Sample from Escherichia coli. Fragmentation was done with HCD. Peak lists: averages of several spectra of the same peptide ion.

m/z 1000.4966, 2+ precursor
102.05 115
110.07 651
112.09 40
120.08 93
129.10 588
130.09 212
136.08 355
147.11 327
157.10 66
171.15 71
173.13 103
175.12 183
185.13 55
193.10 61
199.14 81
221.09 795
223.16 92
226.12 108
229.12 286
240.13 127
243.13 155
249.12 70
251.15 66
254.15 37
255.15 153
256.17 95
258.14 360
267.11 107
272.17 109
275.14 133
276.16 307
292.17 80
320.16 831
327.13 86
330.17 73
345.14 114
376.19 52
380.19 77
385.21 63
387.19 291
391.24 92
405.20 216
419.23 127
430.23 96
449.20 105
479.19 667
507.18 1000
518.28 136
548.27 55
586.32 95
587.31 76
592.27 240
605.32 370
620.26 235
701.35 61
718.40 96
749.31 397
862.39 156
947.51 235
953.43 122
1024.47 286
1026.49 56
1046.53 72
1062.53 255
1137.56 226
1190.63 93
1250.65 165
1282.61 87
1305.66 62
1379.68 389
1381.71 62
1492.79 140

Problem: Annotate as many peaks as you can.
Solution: 102.05 [E immonium], 120.08 [F immonium], 129.10 [y1-H2O], 130.09 [y1-NH3], 136.08 [Y immonium], 147.11 [y1], 193.10 [a2], 221.09 [b2], 256.17 [internal-GVV], 258.14 [y2-H2O], 276.16 [y2], 292.17 [a3], 320.16 [b3], 330.17 [internal-SLE], 345.14 [internal-N[Deamidated]GTA], 376.19 [internal-VEF], 385.21 [internal-GVVE], 387.19 [y3-H2O], 391.24 [a4], 405.20 [y3], 419.23 [b4], 518.28 [y4], 548.27 [b5], 587.31 [y5-H2O], 605.32 [y5], 718.40 [y6], 947.51 [y9], 1062.53 [y10], 1190.63 [y11], 1305.66 [y12]

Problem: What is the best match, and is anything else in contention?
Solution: YGVVEFDKN[Deamidated]GTAISLEEK, 99%

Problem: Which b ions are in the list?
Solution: b2, b3, b4 and b5.

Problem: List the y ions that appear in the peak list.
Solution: y1, y2, y3, y4, y5, y6, y9, y10, y11 and y12.